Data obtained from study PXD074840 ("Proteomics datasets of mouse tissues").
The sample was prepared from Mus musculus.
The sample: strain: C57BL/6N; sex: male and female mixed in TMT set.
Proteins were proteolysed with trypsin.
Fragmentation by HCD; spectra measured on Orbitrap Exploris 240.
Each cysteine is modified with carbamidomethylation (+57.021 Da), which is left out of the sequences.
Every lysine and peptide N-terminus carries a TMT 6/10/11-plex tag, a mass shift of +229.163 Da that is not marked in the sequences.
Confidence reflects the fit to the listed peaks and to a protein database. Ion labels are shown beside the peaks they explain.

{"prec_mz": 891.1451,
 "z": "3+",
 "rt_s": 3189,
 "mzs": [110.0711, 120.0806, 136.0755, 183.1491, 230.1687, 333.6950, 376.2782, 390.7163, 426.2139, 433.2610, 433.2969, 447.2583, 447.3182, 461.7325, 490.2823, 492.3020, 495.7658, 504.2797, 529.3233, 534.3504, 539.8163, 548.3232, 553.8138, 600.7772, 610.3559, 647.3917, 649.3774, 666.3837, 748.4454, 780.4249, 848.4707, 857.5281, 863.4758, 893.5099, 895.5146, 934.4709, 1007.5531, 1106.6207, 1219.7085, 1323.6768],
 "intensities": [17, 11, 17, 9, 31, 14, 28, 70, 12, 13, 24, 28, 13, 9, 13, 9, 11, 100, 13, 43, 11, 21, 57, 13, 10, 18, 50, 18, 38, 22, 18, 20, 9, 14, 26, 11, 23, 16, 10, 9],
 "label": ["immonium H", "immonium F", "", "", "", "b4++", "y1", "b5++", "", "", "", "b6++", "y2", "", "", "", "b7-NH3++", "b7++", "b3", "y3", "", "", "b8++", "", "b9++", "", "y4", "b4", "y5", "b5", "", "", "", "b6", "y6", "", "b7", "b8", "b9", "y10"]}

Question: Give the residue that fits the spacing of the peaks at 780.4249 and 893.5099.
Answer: Peak-to-peak difference 113.0850; matches leucine or isoleucine (L/I), residue mass 113.0841.

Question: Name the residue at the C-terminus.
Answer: Lysine, written K.

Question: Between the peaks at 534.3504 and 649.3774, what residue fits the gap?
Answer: Spacing 115.0270 -> aspartate (D), residue mass 115.0269.

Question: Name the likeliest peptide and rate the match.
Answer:
  LGEHNINVLEGNEQFVDSAK - confident

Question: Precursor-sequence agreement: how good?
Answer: Error +4.3 ppm vs. calculated m/z 891.1412.

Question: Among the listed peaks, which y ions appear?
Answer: y1, y2, y3, y4, y5, y6 and y10.